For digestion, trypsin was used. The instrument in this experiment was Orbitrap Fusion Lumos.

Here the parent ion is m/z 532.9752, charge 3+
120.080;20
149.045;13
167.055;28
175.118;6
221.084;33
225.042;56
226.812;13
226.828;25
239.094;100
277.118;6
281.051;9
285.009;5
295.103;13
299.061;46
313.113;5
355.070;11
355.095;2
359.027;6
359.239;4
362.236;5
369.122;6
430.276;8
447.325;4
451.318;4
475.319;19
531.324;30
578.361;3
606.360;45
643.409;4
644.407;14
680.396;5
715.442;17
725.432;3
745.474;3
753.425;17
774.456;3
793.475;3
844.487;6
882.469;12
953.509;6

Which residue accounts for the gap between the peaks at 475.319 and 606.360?
It works out to 131.041, which fits methionine (M) (residue mass 131.040).

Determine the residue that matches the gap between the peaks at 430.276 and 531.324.
Measured gap 101.048 versus residue mass 101.048: a match to threonine (T).

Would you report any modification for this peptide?
Modified: yes (a TMTpro tag on the N-terminus).

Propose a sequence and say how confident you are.
(tmtpro)-GLMFEALTAAIR, 99%

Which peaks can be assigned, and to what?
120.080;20 immonium F
149.045;13 ?
167.055;28 ?
175.118;6 y1
221.084;33 ?
225.042;56 ?
226.812;13 ?
226.828;25 ?
239.094;100 ?
277.118;6 ?
281.051;9 ?
285.009;5 ?
295.103;13 ?
299.061;46 ?
313.113;5 ?
355.070;11 ?
355.095;2 ?
359.027;6 ?
359.239;4 y3
362.236;5 b1
369.122;6 ?
430.276;8 y4
447.325;4 a2
451.318;4 ?
475.319;19 b2
531.324;30 y5
578.361;3 a3
606.360;45 b3
643.409;4 ?
644.407;14 y6
680.396;5 ?
715.442;17 y7
725.432;3 a4
745.474;3 ?
753.425;17 b4
774.456;3 ?
793.475;3 ?
844.487;6 y8
882.469;12 b5
953.509;6 b6